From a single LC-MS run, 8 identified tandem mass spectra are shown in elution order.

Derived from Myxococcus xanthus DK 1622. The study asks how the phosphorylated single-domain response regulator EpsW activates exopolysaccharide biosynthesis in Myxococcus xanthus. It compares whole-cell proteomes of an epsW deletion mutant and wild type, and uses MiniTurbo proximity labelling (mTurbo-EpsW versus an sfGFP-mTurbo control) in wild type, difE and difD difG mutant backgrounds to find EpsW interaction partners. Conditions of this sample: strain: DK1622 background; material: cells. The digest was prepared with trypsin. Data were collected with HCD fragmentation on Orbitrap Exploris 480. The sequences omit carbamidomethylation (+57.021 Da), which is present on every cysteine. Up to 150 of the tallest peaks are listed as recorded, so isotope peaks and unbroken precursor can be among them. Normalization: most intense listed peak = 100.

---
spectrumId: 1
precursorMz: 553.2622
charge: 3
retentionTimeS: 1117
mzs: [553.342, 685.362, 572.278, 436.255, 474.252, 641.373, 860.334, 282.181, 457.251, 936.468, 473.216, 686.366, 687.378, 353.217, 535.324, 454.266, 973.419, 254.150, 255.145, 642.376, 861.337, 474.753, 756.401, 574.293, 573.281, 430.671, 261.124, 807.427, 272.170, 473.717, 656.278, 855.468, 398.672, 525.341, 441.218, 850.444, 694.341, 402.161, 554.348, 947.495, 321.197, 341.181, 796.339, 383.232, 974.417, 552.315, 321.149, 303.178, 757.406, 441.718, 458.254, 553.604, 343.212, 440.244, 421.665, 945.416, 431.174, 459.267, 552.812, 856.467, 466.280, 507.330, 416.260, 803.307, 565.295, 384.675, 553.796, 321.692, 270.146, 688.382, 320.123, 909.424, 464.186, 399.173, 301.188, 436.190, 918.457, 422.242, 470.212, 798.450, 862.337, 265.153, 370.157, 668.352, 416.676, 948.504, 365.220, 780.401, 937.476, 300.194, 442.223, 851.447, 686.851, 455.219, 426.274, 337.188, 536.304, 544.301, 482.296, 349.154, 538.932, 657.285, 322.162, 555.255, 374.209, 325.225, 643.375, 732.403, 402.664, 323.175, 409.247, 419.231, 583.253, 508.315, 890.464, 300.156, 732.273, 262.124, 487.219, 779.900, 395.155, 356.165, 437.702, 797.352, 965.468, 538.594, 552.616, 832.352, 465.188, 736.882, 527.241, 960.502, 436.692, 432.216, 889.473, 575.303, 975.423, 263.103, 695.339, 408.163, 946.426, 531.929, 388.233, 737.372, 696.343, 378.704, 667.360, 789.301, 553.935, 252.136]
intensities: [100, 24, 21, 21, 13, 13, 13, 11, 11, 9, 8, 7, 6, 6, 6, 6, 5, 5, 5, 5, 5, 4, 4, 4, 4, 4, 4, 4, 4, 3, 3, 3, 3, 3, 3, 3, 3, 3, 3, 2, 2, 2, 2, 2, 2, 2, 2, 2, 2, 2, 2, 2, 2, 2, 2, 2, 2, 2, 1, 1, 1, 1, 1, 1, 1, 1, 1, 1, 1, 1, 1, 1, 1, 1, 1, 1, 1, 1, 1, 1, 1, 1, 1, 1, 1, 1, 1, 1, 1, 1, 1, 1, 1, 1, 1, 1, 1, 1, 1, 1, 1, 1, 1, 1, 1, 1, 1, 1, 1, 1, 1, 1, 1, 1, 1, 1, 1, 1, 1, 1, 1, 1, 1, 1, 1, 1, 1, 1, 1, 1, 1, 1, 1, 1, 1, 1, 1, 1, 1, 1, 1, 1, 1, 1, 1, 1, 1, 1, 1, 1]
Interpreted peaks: 685.362: y6 | 572.278: y5 | 860.334: b9 | 457.251: y4 | 686.366: y6 M+1 | 973.419: b10 | 255.145: y2-NH3 | 861.337: b9 M+1 | 573.281: y5 M+1 | 430.671: b9++ | 272.170: y2 | 656.278: b7 | 855.468: y8 | 402.161: b8++ | 796.339: b9-CH4SO | 974.417: b10 M+1 | 458.254: y4 M+1 | 343.212: y3 | 421.665: b9-H2O++ | 431.174: b9++ M+1 | 856.467: y8 M+1 | 803.307: b8 | 909.424: b10-CH4SO | 470.212: b5 | 798.450: y7 | 862.337: b9 M+2 | 442.223: a5 | 657.285: b7 M+1 | 555.255: y5-NH3 | 402.664: b8++ M+1 | 419.231: y8-H2O++ | 527.241: b6 | 975.423: b10 M+2 | 531.929: precursor-CH4SO+++
Putative IDs:
  AGGHFGEM(ox)GLIDNAPR (0.99)
Mods: oxidation on M8
Elemental formula: C70H108N22O23S
Explained intensity: 28%
Taxon: Myxococcus xanthus

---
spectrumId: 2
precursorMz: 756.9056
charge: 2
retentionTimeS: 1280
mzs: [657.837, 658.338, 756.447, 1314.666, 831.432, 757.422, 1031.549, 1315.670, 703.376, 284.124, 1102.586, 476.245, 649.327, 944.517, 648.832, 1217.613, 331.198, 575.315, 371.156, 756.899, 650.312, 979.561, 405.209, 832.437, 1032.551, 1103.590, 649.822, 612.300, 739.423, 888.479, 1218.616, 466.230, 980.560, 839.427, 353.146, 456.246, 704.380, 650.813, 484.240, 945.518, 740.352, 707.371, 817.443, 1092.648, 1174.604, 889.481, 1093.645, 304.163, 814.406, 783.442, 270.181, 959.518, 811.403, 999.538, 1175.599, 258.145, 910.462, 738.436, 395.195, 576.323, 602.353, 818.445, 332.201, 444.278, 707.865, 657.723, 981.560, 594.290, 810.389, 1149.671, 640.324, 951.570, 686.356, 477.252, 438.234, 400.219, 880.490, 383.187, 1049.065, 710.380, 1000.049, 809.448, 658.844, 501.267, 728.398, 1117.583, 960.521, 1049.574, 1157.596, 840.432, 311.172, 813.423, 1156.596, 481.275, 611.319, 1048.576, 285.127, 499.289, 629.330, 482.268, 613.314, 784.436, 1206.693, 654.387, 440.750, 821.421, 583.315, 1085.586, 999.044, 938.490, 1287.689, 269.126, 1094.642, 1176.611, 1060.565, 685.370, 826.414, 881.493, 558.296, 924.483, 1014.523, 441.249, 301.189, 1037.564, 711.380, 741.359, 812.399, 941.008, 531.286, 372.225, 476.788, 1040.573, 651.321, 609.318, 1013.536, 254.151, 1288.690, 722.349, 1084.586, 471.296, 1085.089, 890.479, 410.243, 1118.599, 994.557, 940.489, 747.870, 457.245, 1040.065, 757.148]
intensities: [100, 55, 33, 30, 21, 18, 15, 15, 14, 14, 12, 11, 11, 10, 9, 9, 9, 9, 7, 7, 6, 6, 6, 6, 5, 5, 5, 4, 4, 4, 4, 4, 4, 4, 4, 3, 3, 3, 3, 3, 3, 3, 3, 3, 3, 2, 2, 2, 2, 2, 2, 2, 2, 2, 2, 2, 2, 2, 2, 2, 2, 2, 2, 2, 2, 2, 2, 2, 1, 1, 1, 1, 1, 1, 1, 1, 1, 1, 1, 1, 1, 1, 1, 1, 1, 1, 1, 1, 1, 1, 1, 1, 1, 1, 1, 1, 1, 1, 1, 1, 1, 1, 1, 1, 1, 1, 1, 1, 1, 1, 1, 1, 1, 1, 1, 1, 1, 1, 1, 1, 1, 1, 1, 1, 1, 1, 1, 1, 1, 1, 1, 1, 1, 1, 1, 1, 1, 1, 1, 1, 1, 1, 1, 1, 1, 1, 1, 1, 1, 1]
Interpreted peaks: 657.837: y12++ | 658.338: y12++ M+1 | 1314.666: y12 | 831.432: y7 | 1031.549: y9 | 1315.670: y12 M+1 | 703.376: y6 | 284.124: int PDA | 1102.586: y10 | 476.245: y4 | 649.327: y12-NH3++ | 944.517: y8 | 648.832: y12-H2O++ | 1217.613: y11 | 575.315: y5 | 371.156: int PDAS | 405.209: y3 | 832.437: y7 M+1 | 1032.551: y9 M+1 | 1103.590: y10 M+1 | 649.822: y12-NH3++ M+1 | 612.300: int PDASLQ | 1218.616: y11 M+1 | 704.380: y6 M+1 | 484.240: int PDASL | 945.518: y8 M+1 | 707.371: y13++ | 304.163: y2 | 814.406: y7-NH3 | 576.323: y5 M+1 | 477.252: y4 M+1 | 400.219: int ASLQ | 658.844: y12++ M+2 | 813.423: y7-H2O | 285.127: int PDA M+1 | 938.490: b9 | 685.370: y6-H2O | 1014.523: y9-NH3 | 1037.564: b10 | 1013.536: y9-H2O | 457.245: int SLQQ
Putative IDs:
  VVPDASLQQVATER (0.99)
Mods: none
Elemental formula: C64H109N19O23
Explained intensity: 65%
Taxon: Myxococcus xanthus

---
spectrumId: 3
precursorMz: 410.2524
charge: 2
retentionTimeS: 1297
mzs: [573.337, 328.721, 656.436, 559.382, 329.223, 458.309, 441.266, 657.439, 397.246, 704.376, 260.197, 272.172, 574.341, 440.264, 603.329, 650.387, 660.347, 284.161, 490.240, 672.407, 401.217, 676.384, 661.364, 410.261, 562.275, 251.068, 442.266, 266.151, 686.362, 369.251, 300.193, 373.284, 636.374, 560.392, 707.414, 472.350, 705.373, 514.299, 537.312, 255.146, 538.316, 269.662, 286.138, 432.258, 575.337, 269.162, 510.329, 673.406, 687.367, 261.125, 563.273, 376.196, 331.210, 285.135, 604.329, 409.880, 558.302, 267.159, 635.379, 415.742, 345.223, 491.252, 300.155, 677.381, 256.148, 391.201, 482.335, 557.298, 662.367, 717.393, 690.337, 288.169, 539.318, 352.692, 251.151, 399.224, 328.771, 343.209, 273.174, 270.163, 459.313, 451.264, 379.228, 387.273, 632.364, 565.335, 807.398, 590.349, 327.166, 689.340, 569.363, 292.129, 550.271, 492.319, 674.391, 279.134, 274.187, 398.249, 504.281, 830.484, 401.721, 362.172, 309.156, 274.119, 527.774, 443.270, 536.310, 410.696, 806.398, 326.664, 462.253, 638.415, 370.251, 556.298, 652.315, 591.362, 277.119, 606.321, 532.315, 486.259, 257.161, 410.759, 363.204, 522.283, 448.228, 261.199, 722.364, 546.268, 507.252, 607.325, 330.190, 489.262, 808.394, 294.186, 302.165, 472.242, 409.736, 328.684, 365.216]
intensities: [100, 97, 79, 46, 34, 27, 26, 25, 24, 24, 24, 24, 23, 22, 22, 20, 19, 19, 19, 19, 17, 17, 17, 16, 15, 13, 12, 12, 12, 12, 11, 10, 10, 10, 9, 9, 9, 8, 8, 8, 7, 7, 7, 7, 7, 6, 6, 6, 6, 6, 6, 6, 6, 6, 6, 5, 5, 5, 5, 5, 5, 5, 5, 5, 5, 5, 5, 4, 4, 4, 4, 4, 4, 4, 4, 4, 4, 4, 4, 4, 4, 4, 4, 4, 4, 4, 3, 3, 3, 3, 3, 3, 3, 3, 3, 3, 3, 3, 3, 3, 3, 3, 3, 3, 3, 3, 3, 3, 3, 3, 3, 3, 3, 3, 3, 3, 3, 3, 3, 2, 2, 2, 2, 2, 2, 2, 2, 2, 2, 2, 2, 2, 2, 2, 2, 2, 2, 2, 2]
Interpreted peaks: 328.721: y6++ | 656.436: y6 | 559.382: y5 | 329.223: y6++ M+1 | 657.439: y6 M+1 | 397.246: int PSVI | 260.197: y2 | 284.161: int PSV | 266.151: int PSV-H2O | 300.193: int SVI | 373.284: y3 | 472.350: y4 | 510.329: int PSVIL | 261.125: b2 | 398.249: int PSVI M+1 | 261.199: y2 M+1
Putative IDs:
  YPSVILK (0.98)
Mods: none
Elemental formula: C40H66N8O10
Explained intensity: 32%
Taxon: Myxococcus xanthus

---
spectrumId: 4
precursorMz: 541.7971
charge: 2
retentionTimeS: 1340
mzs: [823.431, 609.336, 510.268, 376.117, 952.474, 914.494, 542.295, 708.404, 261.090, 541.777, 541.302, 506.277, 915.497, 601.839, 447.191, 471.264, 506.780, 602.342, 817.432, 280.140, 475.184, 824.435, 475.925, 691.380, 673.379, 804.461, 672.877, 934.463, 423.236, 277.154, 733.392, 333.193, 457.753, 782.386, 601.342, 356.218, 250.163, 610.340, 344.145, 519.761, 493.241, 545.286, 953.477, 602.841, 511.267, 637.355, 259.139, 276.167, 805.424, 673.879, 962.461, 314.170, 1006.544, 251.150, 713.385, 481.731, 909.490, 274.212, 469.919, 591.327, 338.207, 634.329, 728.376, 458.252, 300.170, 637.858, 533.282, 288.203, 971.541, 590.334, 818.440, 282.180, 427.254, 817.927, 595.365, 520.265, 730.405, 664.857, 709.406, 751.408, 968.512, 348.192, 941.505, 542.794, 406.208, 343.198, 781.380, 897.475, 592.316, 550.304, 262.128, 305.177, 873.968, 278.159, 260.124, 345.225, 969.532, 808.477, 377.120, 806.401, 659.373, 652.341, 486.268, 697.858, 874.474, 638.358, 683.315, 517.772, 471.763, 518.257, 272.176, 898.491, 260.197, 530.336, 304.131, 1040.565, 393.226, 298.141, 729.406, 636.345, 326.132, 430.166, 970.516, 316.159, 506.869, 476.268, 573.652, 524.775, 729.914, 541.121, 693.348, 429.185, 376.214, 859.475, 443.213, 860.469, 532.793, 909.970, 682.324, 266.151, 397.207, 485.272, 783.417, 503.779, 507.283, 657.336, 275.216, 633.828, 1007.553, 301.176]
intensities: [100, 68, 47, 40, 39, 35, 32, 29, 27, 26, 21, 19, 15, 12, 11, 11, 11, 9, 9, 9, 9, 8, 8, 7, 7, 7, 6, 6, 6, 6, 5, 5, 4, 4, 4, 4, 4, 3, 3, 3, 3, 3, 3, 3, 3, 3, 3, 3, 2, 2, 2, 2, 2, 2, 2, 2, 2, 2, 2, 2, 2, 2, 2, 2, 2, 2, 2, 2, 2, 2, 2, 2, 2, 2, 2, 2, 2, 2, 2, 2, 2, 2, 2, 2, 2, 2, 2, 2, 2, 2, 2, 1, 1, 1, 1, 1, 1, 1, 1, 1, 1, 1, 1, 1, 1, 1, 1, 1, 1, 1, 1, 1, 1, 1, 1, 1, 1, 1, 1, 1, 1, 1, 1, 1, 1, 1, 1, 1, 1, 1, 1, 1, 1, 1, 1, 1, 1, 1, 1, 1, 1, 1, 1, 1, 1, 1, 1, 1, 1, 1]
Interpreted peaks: 914.494: y8 | 506.277: y9++ | 915.497: y8 M+1 | 506.780: y9++ M+1 | 817.432: y7 | 457.753: y8++ | 713.385: y6-NH3 | 458.252: y8++ M+1 | 533.282: precursor-NH3++ | 288.203: y2 | 818.440: y7 M+1 | 730.405: y6 | 406.208: b5-H2O | 897.475: y8-NH3 | 659.373: y5 | 530.336: y4 | 532.793: precursor-H2O++ | 266.151: b3 | 507.283: y9++ M+2
Putative IDs:
  APPSAEELLR (0.90)
Mods: none
Elemental formula: C47H79N13O16
Explained intensity: 13%
Taxon: Myxococcus xanthus
Further peaks fit a co-eluting peptide: LSPGTAQYNVHLGLR, charge 3, m/z 542.63; its peaks: 345.225: y3 | 595.365: y5 | 808.477: y7 | 971.541: y8

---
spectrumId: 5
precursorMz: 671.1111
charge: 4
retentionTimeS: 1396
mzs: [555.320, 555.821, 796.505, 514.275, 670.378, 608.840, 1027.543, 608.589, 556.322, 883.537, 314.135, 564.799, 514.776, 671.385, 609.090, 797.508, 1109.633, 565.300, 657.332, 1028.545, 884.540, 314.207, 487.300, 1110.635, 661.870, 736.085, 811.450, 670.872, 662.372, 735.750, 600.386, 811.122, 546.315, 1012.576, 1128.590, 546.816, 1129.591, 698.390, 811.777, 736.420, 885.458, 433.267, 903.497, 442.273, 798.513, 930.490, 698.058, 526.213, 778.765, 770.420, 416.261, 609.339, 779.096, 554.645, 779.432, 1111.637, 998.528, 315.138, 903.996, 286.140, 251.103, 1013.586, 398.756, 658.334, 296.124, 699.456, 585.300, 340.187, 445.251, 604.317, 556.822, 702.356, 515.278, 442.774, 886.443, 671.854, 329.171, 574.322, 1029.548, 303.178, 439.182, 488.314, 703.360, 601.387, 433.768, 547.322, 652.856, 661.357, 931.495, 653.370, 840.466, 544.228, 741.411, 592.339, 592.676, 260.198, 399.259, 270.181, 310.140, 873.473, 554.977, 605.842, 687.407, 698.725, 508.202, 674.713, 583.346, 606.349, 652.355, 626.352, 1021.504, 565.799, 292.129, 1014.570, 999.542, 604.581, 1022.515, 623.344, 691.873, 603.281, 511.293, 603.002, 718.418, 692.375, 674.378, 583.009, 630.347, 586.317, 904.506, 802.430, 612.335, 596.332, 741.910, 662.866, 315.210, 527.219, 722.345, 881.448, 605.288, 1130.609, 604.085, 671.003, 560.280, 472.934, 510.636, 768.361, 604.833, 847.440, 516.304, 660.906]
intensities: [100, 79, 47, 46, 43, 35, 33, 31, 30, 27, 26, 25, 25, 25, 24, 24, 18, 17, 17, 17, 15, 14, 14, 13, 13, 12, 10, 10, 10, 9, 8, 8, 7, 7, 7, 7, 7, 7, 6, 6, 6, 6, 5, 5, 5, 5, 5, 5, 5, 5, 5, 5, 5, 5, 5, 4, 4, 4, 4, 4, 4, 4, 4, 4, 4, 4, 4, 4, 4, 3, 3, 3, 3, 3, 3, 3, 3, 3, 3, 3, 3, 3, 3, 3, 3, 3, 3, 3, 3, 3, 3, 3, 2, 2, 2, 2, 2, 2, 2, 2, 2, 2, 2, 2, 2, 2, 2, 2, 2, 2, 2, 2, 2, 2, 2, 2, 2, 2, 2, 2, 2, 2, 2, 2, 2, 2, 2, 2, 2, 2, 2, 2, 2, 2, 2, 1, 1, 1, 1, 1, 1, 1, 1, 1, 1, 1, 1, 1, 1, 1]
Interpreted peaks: 608.840: y23++++ M+1 | 608.589: y23++++ | 609.090: y23++++ M+2 | 657.332: y6 | 736.085: y21+++ M+1 | 811.450: y23+++ M+1 | 735.750: y21+++ | 811.122: y23+++ | 698.390: y20+++ M+1 | 811.777: y23+++ M+2 | 736.420: y21+++ M+2 | 885.458: y8 | 903.497: y17++ | 698.058: y20+++ | 778.765: y22+++ | 770.420: y7 | 609.339: y23++++ M+3 | 779.096: y22+++ M+1 | 779.432: y22+++ M+2 | 998.528: y9 | 903.996: y17++ M+1 | 251.103: b2 | 658.334: y6 M+1 | 445.251: y4 | 329.171: y6++ | 741.411: y14++ | 698.725: y20+++ M+2 | 674.713: y19+++ M+1 | 691.873: y13++ | 692.375: y13++ M+1 | 674.378: y19+++ | 630.347: y24++++ | 741.910: y14++ M+1 | 560.280: y5
Putative IDs:
  YSPELASKPQVVAANKLDLPDAQAR (0.90)
Mods: none
Elemental formula: C118H193N33O38
Explained intensity: 21%
Taxon: Myxococcus xanthus
Further peaks fit a co-eluting peptide: ETPESPVIALQR, charge 2, m/z 670.36; its peaks: 303.178: y2 | 416.261: y3 | 487.300: y4 | 544.228: b5 | 600.386: y5 | 699.456: y6 | 796.505: y7 | 883.537: y8 | 1012.576: y9 | 1109.633: y10

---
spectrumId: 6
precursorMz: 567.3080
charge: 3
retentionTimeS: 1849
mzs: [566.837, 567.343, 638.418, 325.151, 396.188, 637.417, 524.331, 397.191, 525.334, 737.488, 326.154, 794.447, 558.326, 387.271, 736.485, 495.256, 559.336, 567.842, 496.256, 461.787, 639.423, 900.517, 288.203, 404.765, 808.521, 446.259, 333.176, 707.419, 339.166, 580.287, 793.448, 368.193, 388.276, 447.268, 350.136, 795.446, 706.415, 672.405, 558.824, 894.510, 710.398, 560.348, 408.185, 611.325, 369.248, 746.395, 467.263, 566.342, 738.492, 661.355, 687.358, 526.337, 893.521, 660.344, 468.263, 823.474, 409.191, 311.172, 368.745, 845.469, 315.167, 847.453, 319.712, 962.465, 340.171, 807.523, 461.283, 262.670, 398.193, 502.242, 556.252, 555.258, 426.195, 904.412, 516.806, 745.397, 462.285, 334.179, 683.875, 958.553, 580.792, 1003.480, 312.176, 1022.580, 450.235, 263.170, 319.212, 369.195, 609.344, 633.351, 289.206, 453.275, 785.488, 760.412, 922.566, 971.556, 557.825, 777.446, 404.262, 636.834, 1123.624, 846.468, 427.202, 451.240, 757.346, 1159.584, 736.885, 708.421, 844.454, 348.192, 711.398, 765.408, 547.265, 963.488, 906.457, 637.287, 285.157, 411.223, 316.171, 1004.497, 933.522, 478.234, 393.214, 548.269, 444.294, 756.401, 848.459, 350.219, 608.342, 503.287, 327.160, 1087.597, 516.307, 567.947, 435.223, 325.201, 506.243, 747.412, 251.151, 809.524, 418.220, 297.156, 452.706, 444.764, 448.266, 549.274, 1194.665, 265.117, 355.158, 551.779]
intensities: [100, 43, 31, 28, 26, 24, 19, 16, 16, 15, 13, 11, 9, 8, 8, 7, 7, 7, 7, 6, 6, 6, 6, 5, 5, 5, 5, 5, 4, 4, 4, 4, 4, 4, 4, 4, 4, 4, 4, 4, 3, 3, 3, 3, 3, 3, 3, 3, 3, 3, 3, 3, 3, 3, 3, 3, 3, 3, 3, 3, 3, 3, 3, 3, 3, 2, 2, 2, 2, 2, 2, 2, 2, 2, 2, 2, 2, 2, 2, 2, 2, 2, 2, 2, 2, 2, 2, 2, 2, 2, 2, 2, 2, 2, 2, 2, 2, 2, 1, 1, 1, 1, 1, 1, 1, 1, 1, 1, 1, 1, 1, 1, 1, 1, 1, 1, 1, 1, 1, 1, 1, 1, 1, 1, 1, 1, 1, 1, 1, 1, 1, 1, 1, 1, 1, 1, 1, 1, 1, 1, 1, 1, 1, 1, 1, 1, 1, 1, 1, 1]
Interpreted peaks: 894.510: y8 | 710.398: y6 | 611.325: y5 | 660.344: b7-H2O | 823.474: y7 | 683.875: y13++ | 1022.580: y9 | 633.351: y12++ | 1123.624: y10 | 711.398: y6 M+1 | 765.408: y14++ | 756.401: y14-H2O++ | 435.223: b4 | 297.156: y5-H2O++ | 1194.665: y11
Putative IDs:
  VAYTAATQALVDALHR (0.90)
Mods: none
Elemental formula: C75H122N22O23
Explained intensity: 4%
Taxon: Myxococcus xanthus

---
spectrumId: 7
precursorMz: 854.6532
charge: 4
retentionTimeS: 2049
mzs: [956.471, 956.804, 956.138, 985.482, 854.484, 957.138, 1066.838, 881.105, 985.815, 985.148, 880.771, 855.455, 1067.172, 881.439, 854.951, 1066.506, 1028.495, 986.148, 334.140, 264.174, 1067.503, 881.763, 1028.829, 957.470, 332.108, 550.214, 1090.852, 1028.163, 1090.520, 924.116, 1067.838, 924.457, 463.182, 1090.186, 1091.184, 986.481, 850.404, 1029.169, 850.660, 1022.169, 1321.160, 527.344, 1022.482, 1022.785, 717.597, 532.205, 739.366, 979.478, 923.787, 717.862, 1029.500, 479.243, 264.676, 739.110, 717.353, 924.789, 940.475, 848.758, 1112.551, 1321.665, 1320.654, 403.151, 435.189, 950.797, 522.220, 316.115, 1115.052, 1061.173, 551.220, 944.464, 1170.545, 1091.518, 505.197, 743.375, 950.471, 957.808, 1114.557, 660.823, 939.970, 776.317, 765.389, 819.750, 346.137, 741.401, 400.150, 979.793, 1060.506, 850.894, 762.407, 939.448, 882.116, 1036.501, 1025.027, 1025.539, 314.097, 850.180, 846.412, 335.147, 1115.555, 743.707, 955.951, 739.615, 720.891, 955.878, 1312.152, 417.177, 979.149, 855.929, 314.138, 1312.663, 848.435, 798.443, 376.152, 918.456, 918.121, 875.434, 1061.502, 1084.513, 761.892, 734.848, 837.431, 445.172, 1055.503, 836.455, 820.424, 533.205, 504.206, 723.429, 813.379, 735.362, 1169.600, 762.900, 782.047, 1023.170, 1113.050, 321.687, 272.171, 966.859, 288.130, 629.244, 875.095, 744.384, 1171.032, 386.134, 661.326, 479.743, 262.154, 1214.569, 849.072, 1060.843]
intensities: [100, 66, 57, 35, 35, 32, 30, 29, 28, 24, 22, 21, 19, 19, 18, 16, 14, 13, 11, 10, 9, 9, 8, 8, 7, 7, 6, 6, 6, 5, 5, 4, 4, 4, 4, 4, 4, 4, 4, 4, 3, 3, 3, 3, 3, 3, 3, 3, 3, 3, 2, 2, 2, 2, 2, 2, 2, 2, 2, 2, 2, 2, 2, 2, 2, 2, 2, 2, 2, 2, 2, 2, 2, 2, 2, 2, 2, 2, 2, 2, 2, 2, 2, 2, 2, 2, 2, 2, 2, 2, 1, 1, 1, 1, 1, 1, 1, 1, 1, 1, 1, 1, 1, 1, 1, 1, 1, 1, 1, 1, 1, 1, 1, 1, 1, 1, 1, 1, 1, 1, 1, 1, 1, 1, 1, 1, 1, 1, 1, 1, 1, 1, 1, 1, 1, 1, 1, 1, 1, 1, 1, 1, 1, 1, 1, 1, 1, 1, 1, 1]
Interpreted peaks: 956.471: y24+++ M+1 | 956.804: y24+++ M+2 | 956.138: y24+++ | 985.482: y25+++ M+1 | 957.138: y24+++ M+3 | 1066.838: y27+++ M+1 | 881.105: y22+++ M+1 | 985.815: y25+++ M+2 | 985.148: y25+++ | 880.771: y22+++ | 1067.172: y27+++ M+2 | 881.439: y22+++ M+2 | 1066.506: y27+++ | 1028.495: y26+++ M+1 | 986.148: y25+++ M+3 | 334.140: b3 | 264.174: y4++ | 1067.503: y27+++ M+3 | 1028.829: y26+++ M+2 | 332.108: int DES | 550.214: b5 | 1090.852: y28+++ M+2 | 1028.163: y26+++ | 1090.520: y28+++ M+1 | 924.116: y23+++ M+1 | 924.457: y23+++ M+2 | 463.182: b4 | 1090.186: y28+++ | 1091.184: y28+++ M+3 | 850.404: precursor-NH3++++ | 1029.169: y26+++ M+3 | 850.660: precursor-NH3++++ M+1 | 1321.160: y22++ M+1 | 527.344: y4 | 532.205: b5-H2O | 923.787: y23+++ | 479.243: y8++ | 264.676: y4++ M+1 | 924.789: y23+++ M+3 | 1321.665: y22++ M+2 | 1320.654: y22++ | 403.151: int ADES | 435.189: a4 | 522.220: a5 | 316.115: int ADE | 1115.052: y18++ M+1 | 551.220: b5 M+1 | 743.375: y18+++ | 1114.557: y18++ | 776.317: b7 | 314.097: int DES-H2O | 335.147: b3 M+1 | 1115.555: y18++ M+2 | 743.707: y18+++ M+1 | 1312.152: y22-NH3++ | 314.138: int ESP | 1312.663: y22-NH3++ M+1 | 445.172: b4-H2O | 533.205: b5-H2O M+1 | 321.687: y5++ | 272.171: y2 | 479.743: y8++ M+1
Putative IDs:
  FADESPEPSLDELWRDTIVEEGEEDVRPR (0.90)
Mods: none
Elemental formula: C147H223N39O55
Explained intensity: 75%
Taxon: Myxococcus xanthus

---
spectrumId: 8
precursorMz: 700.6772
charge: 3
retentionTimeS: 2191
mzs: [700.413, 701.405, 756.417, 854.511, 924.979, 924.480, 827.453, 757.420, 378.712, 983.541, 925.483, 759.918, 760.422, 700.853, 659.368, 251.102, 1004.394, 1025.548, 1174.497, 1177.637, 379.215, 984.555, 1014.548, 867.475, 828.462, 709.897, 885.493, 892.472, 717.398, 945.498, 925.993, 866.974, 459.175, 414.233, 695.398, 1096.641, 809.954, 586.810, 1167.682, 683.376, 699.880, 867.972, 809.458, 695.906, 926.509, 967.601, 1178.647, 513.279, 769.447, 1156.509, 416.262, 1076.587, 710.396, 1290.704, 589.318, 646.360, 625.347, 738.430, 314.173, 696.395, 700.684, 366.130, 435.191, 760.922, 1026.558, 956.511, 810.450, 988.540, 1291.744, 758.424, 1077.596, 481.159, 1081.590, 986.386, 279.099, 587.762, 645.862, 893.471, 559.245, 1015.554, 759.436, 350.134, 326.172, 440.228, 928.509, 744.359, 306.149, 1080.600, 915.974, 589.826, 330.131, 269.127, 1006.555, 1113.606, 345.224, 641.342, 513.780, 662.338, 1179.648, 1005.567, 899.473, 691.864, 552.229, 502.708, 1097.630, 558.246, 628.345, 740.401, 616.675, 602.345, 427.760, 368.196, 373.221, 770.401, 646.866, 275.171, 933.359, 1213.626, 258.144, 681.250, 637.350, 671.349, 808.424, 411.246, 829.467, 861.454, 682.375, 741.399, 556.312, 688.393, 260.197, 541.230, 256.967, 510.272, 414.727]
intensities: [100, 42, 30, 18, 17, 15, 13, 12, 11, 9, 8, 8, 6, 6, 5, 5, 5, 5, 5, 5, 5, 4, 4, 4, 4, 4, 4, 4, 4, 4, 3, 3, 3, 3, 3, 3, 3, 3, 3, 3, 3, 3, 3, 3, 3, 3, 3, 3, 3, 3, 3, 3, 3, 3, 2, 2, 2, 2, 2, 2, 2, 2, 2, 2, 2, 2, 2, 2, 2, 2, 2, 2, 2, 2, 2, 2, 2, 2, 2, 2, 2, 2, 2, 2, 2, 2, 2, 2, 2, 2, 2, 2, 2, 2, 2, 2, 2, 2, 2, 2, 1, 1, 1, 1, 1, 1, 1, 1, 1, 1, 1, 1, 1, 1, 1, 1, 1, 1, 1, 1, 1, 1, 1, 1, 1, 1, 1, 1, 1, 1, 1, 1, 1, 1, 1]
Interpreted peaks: 756.417: y7 | 827.453: y8 | 757.420: y7 M+1 | 378.712: y7++ | 983.541: y10 | 659.368: y6 | 1004.394: b9 | 1174.497: b11 | 379.215: y7++ M+1 | 828.462: y8 M+1 | 414.233: y8++ | 1096.641: y11 | 1167.682: y12 | 926.509: y9 | 1156.509: b11-H2O | 416.262: y4 | 758.424: y7 M+2 | 986.386: b9-H2O | 350.134: b3 | 345.224: y3 | 602.345: y5 | 933.359: b8 | 681.250: b6-H2O | 829.467: y8 M+2
Putative IDs:
  FSDYADSFALGVAPGWAVAR (0.99)
Mods: none
Elemental formula: C98H138N24O28
Explained intensity: 23%
Further peaks fit a co-eluting peptide: SYDDVEVLTALANRFEQK, charge 3, m/z 700.02; its peaks: 251.102: b2 | 275.171: y2 | 366.130: b3 | 481.159: b4 | 1076.587: y9 | 1177.637: y10